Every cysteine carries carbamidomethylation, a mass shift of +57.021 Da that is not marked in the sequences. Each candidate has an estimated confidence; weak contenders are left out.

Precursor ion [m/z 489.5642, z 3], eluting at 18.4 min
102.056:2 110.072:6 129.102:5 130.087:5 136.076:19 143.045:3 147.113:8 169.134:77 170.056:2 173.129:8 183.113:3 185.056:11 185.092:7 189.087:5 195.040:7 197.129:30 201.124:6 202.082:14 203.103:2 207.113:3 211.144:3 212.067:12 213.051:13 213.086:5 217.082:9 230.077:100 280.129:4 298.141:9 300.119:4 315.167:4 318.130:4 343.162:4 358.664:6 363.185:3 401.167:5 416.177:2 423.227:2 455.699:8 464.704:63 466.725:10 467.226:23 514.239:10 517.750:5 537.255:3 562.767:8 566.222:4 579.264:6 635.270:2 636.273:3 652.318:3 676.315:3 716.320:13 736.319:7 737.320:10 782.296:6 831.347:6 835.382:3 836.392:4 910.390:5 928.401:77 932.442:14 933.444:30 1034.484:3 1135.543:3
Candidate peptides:
  DNIPVPDHSESEK, probability 0.99
Modified residues: none | Formula: C61H95N17O25 | Calculated mass: 1465.6685 Da | Mass error: +1.5 ppm | Bonds covered: 9 of 12 | Taxon: Photorhabdus laumondii
Annotation:
- 102.056: immonium E
- 110.072: immonium H
- 129.102: y1-H2O
- 130.087: y1-NH3
- 147.113: y1
- 169.134: int(PV-CO)
- 185.092: int(PD-CO)
- 189.087: int(SE-CO)
- 197.129: int(PV)
- 202.082: a2
- 211.144: int(IP)
- 212.067: b2-H2O
- 213.051: b2-NH3
- 213.086: int(PD)
- 217.082: int(SE)
- 230.077: b2
- 315.167: a3
- 343.162: b3
- 358.664: y6 2+
- 363.185: y3
- 416.177: y7 2+
- 455.699: y8-H2O 2+
- 464.704: y8 2+
- 514.239: y9 2+
- 562.767: y10 2+
- 566.222: int(PDHSE)
- 579.264: y5
- 716.320: y6
- 831.347: y7
- 910.390: y8-H2O
- 928.401: y8

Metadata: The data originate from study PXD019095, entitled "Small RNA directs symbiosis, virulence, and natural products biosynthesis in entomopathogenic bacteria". Sample source (organism): Photorhabdus laumondii. The peptides come from proteins digested with trypsin. The mass spectrometer used for acquisition was Q Exactive.